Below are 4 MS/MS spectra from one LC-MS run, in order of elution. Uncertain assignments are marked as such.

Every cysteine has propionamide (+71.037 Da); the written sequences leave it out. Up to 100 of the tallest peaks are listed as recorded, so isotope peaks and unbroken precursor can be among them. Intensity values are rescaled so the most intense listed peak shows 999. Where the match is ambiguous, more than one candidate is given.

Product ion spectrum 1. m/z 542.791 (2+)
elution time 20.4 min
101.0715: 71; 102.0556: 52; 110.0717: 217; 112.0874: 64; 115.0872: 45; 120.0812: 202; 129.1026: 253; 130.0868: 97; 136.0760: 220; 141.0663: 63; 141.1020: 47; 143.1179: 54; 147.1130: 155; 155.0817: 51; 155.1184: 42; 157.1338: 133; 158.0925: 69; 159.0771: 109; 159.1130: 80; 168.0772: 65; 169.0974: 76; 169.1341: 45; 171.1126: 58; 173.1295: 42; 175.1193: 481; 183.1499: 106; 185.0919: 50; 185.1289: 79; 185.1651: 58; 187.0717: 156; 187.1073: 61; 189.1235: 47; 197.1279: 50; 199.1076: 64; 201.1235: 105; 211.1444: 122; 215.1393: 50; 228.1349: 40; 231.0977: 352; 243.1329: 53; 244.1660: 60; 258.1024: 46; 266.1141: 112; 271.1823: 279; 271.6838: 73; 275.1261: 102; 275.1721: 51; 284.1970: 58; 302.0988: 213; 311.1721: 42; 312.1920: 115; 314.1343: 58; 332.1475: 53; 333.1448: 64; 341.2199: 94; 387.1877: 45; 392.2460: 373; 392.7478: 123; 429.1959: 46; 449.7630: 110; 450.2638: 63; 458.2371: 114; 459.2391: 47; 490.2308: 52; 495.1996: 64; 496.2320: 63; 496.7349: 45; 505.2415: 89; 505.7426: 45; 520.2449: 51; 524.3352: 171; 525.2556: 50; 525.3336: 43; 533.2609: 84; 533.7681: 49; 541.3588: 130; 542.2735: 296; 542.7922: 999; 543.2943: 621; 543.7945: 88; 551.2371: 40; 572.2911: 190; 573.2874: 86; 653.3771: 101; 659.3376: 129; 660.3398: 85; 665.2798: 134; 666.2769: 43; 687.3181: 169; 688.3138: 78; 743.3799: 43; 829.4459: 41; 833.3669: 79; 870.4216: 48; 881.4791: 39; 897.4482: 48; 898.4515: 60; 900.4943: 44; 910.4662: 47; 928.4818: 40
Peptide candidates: no confident match

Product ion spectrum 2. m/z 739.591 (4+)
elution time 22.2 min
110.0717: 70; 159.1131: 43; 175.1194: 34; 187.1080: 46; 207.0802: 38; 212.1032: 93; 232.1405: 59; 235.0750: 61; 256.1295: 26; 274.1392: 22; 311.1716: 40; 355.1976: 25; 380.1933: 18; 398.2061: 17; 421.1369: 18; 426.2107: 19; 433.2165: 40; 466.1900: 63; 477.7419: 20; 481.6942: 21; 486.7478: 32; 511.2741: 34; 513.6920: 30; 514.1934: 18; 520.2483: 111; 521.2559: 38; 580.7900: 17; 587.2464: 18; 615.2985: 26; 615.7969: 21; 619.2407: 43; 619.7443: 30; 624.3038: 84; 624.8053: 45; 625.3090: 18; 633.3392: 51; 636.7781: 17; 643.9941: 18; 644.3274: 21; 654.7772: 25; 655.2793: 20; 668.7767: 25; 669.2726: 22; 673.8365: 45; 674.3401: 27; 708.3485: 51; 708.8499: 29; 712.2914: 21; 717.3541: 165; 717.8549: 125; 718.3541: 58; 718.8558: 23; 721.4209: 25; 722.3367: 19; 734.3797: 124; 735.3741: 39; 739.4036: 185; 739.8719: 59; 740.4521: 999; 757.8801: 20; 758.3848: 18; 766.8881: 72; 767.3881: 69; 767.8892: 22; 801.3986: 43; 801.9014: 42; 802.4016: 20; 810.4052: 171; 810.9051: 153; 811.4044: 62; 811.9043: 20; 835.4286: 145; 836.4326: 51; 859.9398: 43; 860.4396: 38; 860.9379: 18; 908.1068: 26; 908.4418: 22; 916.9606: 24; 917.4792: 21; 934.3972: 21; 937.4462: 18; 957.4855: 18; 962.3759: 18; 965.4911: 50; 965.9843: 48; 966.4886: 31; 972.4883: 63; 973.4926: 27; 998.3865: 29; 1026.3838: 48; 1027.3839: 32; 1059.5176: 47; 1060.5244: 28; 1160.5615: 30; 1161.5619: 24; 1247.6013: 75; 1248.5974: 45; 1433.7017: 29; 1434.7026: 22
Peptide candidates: unassigned

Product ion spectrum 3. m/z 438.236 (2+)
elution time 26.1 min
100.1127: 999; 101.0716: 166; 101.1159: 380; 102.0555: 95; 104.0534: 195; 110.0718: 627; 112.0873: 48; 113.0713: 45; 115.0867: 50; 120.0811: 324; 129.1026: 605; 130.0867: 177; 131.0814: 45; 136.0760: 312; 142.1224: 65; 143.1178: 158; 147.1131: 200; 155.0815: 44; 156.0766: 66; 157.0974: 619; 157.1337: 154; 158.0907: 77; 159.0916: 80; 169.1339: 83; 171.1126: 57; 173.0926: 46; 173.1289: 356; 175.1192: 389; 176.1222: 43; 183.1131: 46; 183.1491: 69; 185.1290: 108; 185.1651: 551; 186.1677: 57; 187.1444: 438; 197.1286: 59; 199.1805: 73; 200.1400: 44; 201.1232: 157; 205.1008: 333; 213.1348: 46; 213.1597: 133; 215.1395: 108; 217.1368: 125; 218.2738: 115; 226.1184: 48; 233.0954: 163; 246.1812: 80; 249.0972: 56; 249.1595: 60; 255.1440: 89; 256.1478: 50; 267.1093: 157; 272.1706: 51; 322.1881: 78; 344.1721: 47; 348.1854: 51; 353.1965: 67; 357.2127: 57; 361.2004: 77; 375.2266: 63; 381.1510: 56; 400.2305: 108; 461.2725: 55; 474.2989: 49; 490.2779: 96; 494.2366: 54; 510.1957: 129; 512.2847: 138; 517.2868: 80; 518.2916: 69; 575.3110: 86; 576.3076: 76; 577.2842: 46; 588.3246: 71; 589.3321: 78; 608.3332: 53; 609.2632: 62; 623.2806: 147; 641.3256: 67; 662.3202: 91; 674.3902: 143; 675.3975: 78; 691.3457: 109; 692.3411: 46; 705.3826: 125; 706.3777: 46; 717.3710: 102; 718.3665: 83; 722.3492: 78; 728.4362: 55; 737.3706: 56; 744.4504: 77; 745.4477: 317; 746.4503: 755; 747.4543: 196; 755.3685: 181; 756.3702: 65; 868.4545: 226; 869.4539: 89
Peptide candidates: none found

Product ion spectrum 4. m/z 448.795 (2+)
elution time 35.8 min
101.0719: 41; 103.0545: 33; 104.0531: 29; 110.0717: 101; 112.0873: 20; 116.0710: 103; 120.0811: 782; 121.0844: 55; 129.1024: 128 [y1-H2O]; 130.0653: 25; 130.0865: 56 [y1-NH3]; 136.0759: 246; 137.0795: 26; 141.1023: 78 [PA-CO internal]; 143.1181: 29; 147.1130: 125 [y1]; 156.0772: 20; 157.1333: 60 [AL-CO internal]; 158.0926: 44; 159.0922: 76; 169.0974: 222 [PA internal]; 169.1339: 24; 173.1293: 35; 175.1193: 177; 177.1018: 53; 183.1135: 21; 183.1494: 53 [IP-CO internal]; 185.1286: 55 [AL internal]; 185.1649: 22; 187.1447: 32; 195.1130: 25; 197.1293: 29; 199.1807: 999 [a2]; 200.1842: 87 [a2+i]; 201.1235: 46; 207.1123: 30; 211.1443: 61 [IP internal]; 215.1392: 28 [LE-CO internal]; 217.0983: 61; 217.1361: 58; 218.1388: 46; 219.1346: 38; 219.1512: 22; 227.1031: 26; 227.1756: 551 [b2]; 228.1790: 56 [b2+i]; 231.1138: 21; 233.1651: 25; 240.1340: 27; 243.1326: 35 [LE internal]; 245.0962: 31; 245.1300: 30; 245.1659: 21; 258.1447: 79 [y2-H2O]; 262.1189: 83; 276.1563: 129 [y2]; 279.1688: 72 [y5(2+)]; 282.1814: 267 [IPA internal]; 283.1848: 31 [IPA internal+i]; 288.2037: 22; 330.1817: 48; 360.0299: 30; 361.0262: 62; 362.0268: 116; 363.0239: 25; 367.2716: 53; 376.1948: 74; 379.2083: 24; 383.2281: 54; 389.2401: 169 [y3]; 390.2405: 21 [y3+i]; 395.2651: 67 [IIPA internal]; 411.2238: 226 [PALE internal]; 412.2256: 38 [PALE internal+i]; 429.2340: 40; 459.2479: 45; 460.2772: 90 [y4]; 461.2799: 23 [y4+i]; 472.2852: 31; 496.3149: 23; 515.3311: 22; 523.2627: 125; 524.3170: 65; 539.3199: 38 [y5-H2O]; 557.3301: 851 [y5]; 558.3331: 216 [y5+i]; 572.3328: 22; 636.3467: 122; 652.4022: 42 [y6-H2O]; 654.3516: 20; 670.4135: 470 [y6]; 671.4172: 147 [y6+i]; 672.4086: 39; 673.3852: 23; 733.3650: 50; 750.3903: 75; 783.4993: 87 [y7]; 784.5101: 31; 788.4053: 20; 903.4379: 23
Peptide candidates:
  IIIPALEK (confidence 0.50)
  LIIPALEK (confidence 0.50)
Leucine and isoleucine cannot be told apart here.
Further peaks fit a co-eluting peptide: FNLFNSR, charge 2, m/z 449.23; its peaks: y1 175.1193, b2 262.1189, y3 376.1948, y4 523.2627, y5 636.3467, y6 750.3903

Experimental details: Proteins were subjected to digestion with trypsin. Which instrument? Q Exactive.